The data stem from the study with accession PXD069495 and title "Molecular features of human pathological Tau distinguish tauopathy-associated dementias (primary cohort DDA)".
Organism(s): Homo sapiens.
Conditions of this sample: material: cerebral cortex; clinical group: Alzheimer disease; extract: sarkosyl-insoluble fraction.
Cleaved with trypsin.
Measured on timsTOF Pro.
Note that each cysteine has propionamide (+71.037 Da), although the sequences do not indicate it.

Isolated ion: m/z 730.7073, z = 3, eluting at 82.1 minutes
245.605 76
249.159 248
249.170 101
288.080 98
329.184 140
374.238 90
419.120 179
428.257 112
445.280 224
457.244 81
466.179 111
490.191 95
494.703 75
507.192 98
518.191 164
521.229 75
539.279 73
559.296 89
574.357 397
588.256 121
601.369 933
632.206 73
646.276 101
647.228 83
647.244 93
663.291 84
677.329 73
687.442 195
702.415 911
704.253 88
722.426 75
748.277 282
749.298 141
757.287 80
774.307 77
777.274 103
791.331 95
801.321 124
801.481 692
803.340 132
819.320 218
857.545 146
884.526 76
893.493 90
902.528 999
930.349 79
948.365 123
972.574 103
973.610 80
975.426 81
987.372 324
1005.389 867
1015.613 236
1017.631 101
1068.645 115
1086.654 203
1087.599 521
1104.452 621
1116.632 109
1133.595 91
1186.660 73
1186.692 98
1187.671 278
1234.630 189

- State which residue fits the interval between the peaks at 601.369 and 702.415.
  Gap 101.046: threonine (T), residue mass 101.048.

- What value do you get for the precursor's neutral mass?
  Result 2189.100 Da; calc: (m/z − 1.00728) × 3.

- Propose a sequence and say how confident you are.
  #1 CEDVETAEGVALTVTGVAQVK (confident, 99%)

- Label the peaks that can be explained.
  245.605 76 ?
249.159 248 ?
249.170 101 ?
288.080 98 ?
329.184 140 internal-TGVA
374.238 90 y3
419.120 179 b3
428.257 112 y4-NH3
445.280 224 y4
457.244 81 ?
466.179 111 ?
490.191 95 ?
494.703 75 ?
507.192 98 ?
518.191 164 b4
521.229 75 ?
539.279 73 ?
559.296 89 ?
574.357 397 ?
588.256 121 ?
601.369 933 y6
632.206 73 ?
646.276 101 ?
647.228 83 b5
647.244 93 ?
663.291 84 ?
677.329 73 ?
687.442 195 ?
702.415 911 y7
704.253 88 ?
722.426 75 ?
748.277 282 b6
749.298 141 ?
757.287 80 ?
774.307 77 ?
777.274 103 ?
791.331 95 ?
801.321 124 b7-H2O
801.481 692 y8
803.340 132 ?
819.320 218 b7
857.545 146 ?
884.526 76 y9-H2O
893.493 90 ?
902.528 999 y9
930.349 79 b8-H2O
948.365 123 b8
972.574 103 ?
973.610 80 ?
975.426 81 ?
987.372 324 b9-H2O
1005.389 867 b9
1015.613 236 y10
1017.631 101 ?
1068.645 115 y11-H2O
1086.654 203 y11
1087.599 521 ?
1104.452 621 b10
1116.632 109 ?
1133.595 91 ?
1186.660 73 ?
1186.692 98 ?
1187.671 278 ?
1234.630 189 ?

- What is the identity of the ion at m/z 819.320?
  The m/z 819.320 peak is b7, meaning the first 7 residues (CEDVETA), charge 1+.

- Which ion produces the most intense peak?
  The ion y9 gives the peak at m/z 902.528; it corresponds to the last 9 residues (TVTGVAQVK), charge 1+.

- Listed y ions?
  y3, y4, y6, y7, y8, y9, y10 and y11.

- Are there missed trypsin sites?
  None.